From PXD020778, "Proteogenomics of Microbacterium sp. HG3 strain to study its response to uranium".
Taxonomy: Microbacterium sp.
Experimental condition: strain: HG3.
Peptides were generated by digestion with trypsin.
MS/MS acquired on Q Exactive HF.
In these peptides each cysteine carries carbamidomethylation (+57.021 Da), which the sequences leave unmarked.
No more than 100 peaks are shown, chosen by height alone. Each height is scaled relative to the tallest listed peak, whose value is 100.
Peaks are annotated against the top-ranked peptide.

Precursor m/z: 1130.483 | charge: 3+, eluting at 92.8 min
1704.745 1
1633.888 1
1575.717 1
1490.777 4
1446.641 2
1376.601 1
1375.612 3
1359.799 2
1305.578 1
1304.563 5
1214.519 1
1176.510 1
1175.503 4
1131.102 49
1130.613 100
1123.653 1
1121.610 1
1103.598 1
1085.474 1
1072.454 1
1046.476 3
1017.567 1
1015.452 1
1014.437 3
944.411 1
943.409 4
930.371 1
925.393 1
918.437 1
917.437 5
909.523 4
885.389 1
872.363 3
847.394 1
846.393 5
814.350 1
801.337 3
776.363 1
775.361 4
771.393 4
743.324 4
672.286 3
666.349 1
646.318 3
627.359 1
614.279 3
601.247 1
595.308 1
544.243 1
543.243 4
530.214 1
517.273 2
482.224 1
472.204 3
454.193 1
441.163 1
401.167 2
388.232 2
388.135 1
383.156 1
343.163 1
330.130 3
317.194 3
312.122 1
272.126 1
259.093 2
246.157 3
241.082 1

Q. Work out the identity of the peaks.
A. 246.157 -> y2; 317.194 -> y3; 388.232 -> y4; 517.273 -> y5; 646.318 -> y6; 775.361 -> y7; 846.393 -> y8; 917.437 -> y9; 1046.476 -> y10; 1175.503 -> y11; 1304.563 -> y12; 1375.612 -> y13; 1446.641 -> y14; 1704.745 -> y16; 272.126 -> b3; 401.167 -> b4; 472.204 -> b5; 543.243 -> b6; 614.279 -> b7; 743.324 -> b8; 872.363 -> b9; 943.409 -> b10; 1014.437 -> b11; 1085.474 -> b12; 1214.519 -> b13; 383.156 -> b4-18; 454.193 -> b5-18; 925.393 -> b10-18; 241.082 -> int. EE-18; 259.093 -> int. EE; 312.122 -> int. AEE-18; 330.130 -> int. AEE; 343.163 -> int. EAAA; 388.135 -> int. EEE; 544.243 -> b6 M+1; 776.363 -> y7 M+1; 847.394 -> y8 M+1; 918.437 -> y9 M+1; 944.411 -> b10 M+1; 1176.510 -> y11 M+1; 1305.578 -> y12 M+1

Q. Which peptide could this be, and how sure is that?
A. AAEEAAAEEAAAEEAAAEEEAAEEEAAEEEAAAR (confidence 99%)

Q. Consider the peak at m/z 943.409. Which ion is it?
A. m/z 943.409 represents b10, namely the first 10 residues (AAEEAAAEEA), charge 1+.

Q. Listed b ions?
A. b3, b4, b5, b6, b7, b8, b9, b10, b11, b12 and b13.

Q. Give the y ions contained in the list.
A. y2, y3, y4, y5, y6, y7, y8, y9, y10, y11, y12, y13, y14 and y16.